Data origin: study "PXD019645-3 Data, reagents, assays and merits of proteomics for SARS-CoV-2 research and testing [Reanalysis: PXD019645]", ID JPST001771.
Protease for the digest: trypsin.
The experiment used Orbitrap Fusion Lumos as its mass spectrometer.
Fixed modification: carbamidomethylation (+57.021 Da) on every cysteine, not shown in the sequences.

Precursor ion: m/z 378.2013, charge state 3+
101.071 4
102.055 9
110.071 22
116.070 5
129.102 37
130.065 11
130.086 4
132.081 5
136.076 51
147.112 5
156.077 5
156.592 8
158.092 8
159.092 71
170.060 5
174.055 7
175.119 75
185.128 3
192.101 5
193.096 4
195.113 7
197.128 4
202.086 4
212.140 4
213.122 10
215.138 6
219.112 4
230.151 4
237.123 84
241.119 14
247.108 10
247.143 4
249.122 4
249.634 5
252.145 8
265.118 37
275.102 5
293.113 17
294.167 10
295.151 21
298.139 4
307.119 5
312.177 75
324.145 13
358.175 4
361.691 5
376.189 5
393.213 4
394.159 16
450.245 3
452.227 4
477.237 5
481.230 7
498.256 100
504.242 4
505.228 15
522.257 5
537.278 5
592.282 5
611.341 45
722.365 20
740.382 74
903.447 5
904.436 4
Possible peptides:
1. KTYEIWHR (confident, 99%)
Modifications: none | Matched intensity: 83% | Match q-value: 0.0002 | Observed mass: 1131.582 Da | Order taken from the database: K1-T2
Fragment assignments: 102.055 is Imm-E, 110.071 is Imm-H, 136.076 is Imm-Y, 156.592 is y2 2+, 158.092 is y1-NH3, 159.092 is Imm-W, 175.119 is y1, 212.140 is b2-H2O, 213.122 is b2-NH3, 230.151 is b2, 237.123 is internal TY-CO, 241.119 is y3-NH3 2+, 247.108 is internal TY-H2O, 249.634 is y3 2+, 265.118 is internal TY, 275.102 is internal YE-H2O, 293.113 is internal YE, 294.167 is y2-H2O, 295.151 is y2-NH3, 312.177 is y2, 324.145 is internal WH, 361.691 is y5-H2O 2+, 376.189 is b3-NH3, 393.213 is b3, 394.159 is internal TYE, 452.227 is y6 2+, 481.230 is y3-NH3, 498.256 is y3, 504.242 is b4-H2O, 505.228 is b4-NH3, 522.257 is b4, 611.341 is y4, 722.365 is y5-H2O, 740.382 is y5, 903.447 is y6